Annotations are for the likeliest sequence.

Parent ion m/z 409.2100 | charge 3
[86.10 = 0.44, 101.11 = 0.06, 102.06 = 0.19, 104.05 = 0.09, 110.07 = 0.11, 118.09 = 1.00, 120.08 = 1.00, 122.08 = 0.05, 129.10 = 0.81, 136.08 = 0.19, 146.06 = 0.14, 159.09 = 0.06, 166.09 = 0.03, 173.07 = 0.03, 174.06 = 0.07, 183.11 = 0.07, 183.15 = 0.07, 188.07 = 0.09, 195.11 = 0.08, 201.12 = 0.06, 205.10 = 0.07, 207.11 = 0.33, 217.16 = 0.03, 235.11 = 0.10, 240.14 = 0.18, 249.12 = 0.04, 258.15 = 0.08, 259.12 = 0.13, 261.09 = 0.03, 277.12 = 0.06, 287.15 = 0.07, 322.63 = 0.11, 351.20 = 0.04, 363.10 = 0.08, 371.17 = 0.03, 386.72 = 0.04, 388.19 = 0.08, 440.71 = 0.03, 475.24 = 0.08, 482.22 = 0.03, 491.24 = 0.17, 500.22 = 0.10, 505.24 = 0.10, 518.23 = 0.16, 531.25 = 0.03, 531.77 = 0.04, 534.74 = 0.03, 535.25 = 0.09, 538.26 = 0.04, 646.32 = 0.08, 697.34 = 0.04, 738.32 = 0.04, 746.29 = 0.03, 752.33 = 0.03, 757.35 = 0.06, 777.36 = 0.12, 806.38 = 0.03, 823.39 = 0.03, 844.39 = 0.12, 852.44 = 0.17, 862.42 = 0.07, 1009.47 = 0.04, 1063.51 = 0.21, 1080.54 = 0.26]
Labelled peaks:
- y1 +V, 118.09
- y2 +V, 217.16
- b2 +KE, 258.15
- b4 +ME, 518.23
- b5 +K, 646.32
- b7^2 +SF, 440.71
- b8 +E, 1009.47
- b8^2, 505.24
- b2-H2O, 240.14
- b3-H2O, 371.17
- b4-H2O, 500.22
- b7-H2O, 862.42
- a1, 101.11
- imm. E, 102.06
- imm. M, 104.05
- imm. F, 120.08
First choice: KEMEKSFEVV (99%)
Modified residues: none; Formula: C54H88N12O18S; Calculated monoisotopic mass: 1224.6060 Da; Intensity explained: 39%

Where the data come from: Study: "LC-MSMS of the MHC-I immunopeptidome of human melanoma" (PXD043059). Species of origin: Homo sapiens. Recorded for this sample: extract: MHC class I immunoprecipitated peptides. There was no protease digestion in this experiment. Spectra from orbitrap.